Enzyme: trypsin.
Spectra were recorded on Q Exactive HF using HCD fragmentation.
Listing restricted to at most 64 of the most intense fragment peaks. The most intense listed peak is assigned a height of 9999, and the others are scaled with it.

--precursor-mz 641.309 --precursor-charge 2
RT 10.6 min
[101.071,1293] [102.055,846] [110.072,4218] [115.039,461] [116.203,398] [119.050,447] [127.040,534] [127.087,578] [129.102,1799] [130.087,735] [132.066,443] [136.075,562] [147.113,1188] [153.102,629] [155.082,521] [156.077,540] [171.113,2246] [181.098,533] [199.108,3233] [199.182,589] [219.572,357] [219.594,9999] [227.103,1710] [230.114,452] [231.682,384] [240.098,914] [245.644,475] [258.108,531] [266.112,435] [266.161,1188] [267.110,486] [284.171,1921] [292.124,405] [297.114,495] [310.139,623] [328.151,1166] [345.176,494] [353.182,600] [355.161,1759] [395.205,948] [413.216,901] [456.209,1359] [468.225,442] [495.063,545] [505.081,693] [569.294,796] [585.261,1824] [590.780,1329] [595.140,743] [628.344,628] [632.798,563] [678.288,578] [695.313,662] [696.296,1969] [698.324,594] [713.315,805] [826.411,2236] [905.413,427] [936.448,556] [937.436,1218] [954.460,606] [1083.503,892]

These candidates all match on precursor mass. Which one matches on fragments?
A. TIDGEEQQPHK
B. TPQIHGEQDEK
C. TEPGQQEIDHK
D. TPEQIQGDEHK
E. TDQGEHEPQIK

D, sequence TPEQIQGDEHK.

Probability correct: 99%
Ions assigned: 110.072 = immonium H, 199.108 = b2, 171.113 = a2, 826.411 = y7, 696.296 = y6-NH3, 284.171 = y2, 585.261 = y5, 129.102 = y1-H2O, 355.161 = internal PEQ, 227.103 = internal PE, 456.209 = b4, 590.780 = y10(2+), 101.071 = immonium Q, 937.436 = y8-NH3, 147.113 = y1, 266.161 = y2-H2O, 328.151 = b3, 395.205 = y3-H2O, 240.098 = internal EQ-H2O, 413.216 = y3, 1083.503 = y9, 102.055 = immonium E, 713.315 = y6, 569.294 = b5, 130.087 = y1-NH3, 695.313 = y6-H2O, 310.139 = b3-H2O, 954.460 = y8, 632.798 = prec-NH3(2+), 936.448 = y8-H2O, 181.098 = b2-H2O, 258.108 = internal EQ, 267.110 = internal EH, 230.114 = internal EQ-CO